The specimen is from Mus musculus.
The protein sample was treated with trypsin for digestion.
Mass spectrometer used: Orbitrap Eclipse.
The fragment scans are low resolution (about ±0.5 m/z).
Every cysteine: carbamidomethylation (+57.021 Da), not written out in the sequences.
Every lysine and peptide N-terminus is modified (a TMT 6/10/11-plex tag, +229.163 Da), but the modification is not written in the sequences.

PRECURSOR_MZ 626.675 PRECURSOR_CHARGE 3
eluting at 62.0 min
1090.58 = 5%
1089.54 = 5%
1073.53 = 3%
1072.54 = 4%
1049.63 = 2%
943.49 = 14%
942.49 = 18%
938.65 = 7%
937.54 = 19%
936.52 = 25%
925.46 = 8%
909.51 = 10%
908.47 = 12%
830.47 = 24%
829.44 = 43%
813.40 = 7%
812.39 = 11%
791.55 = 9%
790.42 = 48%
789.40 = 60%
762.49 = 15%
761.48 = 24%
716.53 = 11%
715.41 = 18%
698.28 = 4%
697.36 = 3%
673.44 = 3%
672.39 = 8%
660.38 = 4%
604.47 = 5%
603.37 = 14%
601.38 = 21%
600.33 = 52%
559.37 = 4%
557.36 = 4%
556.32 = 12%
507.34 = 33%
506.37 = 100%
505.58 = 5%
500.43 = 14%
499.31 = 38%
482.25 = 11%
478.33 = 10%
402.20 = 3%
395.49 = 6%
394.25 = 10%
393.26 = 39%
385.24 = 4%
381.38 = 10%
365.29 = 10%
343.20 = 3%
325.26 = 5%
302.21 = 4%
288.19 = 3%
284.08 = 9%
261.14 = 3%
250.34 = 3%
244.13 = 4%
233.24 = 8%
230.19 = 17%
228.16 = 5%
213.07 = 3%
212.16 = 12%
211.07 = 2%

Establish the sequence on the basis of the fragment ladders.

Given a precursor m/z of 626.675 and a charge of 3+, the neutral mass equals 1877.003 Da.

y series (read from the C-terminus; start 19.018, water plus a proton):
y2 288.19: +269.17 = a mass that would fit L/I + R
y3 402.20: +114.01 = N
y4 499.31: +97.11 = P
y5 600.33: +101.02 = T
y6 715.41: +115.08 = D
y7 829.44: +114.03 = N
y8 942.49: +113.05 = L/I
y9 1089.54: +147.05 = F
The last y ion falls 788.47 short of MH+, which corresponds to an unresolved gap

Take a proton (1.007) as the start and read the b series from the N-terminus:
b1 393.26: +392.25 = Y with the terminal +229.16
b2 506.37: +113.11 = L/I
b3 603.37: +97.00 = P
b4 789.40: +186.03 = W
b5 936.52: +147.12 = F
b6 1049.63: +113.11 = L/I

Sequence with mass gaps: YLPWFLNDTPN[gap 269.17]. Mass does not tell L from I, so L stands for either.

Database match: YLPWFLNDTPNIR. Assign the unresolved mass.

IR weighs 269.185, for the gap of 269.17.
Total: 1877.004 Da calculated, 1877.003 Da from the precursor.

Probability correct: 0.99
Interpreted peaks: 250.34 y4 2+, 288.19 y2, 365.29 a1, 385.24 y3-NH3, 393.26 b1, 394.25 b1 iso1, 402.20 y3, 478.33 a2, 482.25 y4-NH3, 499.31 y4, 500.43 y4 iso1, 506.37 b2, 507.34 b2 iso1, 600.33 y5, 601.38 y5 iso1, 603.37 b3, 604.47 b3 iso1, 697.36 y6-H2O, 715.41 y6, 761.48 a4, 789.40 b4, 812.39 y7-NH3, 813.40 y7-NH3 iso1, 829.44 y7, 830.47 y7 iso1, 925.46 y8-NH3, 936.52 b5, 937.54 b5 iso1, 942.49 y8, 1049.63 b6, 1072.54 y9-NH3, 1073.53 y9-NH3 iso1, 1089.54 y9